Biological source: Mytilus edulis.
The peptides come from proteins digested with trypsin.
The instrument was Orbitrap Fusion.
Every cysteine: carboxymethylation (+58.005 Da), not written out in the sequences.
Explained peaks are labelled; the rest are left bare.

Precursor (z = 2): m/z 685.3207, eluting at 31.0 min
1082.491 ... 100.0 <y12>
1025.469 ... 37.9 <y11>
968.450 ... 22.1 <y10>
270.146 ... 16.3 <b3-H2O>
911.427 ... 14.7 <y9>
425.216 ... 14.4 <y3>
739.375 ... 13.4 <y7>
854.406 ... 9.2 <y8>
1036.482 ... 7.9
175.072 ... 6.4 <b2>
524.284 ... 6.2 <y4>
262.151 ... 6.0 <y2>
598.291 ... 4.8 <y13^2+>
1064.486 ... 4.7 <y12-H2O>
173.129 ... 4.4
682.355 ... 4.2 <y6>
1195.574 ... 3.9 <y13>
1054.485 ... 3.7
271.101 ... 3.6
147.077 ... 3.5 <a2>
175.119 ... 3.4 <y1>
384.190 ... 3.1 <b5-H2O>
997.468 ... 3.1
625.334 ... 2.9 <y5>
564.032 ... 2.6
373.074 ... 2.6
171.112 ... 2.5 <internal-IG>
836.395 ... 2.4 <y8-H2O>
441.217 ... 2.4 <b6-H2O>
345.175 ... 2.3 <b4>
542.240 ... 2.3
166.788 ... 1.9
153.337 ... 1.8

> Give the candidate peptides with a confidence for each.
SSIGGGGS(fo)GGTVYSR
Confidence in the match: 90%

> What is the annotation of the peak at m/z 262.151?
The peak at m/z 262.151 is the ion y2, which here means the last 2 residues (SR), charge 1+.

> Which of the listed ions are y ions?
y1, y2, y3, y4, y5, y6, y7, y8, y9, y10, y11, y12 and y13.